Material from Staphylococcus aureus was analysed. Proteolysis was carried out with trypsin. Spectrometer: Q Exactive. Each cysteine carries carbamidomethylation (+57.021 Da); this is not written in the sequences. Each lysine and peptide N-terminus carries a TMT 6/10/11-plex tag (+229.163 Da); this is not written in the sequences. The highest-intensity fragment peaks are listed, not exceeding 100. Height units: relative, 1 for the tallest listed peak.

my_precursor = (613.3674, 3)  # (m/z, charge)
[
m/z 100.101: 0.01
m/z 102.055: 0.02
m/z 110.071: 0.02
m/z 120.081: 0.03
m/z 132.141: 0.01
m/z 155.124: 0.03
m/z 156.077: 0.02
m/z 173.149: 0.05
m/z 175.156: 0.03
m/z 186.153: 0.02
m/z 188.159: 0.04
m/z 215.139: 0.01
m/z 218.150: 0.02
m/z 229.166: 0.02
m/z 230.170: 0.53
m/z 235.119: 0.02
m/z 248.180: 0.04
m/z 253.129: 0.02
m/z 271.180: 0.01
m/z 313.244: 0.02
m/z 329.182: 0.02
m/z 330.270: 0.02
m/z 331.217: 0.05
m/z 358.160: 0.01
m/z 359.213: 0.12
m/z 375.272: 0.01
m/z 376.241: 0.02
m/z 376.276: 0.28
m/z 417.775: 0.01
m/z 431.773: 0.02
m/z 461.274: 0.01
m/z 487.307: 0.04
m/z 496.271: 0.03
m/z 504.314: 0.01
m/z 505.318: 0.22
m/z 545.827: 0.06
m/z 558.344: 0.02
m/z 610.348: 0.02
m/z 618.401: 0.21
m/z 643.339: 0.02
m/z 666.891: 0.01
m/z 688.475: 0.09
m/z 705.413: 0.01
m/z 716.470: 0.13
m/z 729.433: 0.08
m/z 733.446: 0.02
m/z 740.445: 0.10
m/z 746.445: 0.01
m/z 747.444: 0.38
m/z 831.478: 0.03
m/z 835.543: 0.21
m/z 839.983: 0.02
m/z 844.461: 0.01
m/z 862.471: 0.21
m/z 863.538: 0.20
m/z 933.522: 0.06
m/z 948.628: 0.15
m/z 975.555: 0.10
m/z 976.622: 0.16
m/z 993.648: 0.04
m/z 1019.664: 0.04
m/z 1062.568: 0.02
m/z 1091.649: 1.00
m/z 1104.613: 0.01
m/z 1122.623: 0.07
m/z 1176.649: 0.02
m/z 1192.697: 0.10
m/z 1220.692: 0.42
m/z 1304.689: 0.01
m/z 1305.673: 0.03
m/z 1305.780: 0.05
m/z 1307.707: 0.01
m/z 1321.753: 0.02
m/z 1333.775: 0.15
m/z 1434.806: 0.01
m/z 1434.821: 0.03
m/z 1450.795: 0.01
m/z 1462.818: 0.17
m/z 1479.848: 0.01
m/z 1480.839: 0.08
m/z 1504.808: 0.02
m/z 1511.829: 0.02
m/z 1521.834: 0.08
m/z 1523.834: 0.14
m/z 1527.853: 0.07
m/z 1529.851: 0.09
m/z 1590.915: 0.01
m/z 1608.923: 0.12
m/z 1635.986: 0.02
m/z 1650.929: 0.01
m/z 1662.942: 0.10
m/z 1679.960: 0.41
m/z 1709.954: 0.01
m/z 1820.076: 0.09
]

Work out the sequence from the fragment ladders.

Precursor at m/z 613.3674 and 3+, hence neutral mass 1837.080 Da.

Here is the y series, read from the C-terminus and starting from water plus a proton (19.018):
y1 376.276: +357.258 = K(+229.16)
y2 505.318: +129.042 = E
y3 618.401: +113.083 = L/I
y4 747.444: +129.043 = E
y5 862.471: +115.027 = D
y6 975.555: +113.084 = L/I
y7 1122.623: +147.068 = F
Between the last y ion and the whole peptide (MH+): 715.46 = maybe E + K(+229.16), after taking off the terminal +229.16; order not shown

b ladder as read from the N-terminus, with a proton (1.007) as the base:
b1 359.213: +358.206 = E with the terminal +229.16
b2 716.470: +357.257 = K(+229.16)
b3 863.538: +147.068 = F
b4 976.622: +113.084 = L/I
b5 1091.649: +115.027 = D
b6 1220.692: +129.043 = E
b7 1333.775: +113.083 = L/I
b8 1462.818: +129.043 = E
Step from the final b ion to the whole peptide (MH+ - H2O): 357.26 = K(+229.16)

The matched peptide reads EKFLDELEK and has a calculated mass of 1837.081 Da. The steps do not tell L from I, so the letters chosen there are not shown by the ladders.

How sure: 0.99
Matched peaks: 102.055: immonium E, 120.081: immonium F, 230.170: tag ion, 331.217: a1, 358.160: internal-LDE, 359.213: b1, 376.276: y1, 487.307: y2-H2O, 505.318: y2, 618.401: y3, 688.475: a2, 716.470: b2, 729.433: y4-H2O, 733.446: internal-KFLD, 740.445: y8 2+, 747.444: y4, 835.543: a3, 844.461: y5-H2O, 862.471: y5, 863.538: b3, 948.628: a4, 975.555: y6, 976.622: b4, 1091.649: b5, 1104.613: y7-H2O, 1122.623: y7, 1192.697: a6, 1220.692: b6, 1305.780: a7, 1333.775: b7, 1434.821: a8, 1462.818: b8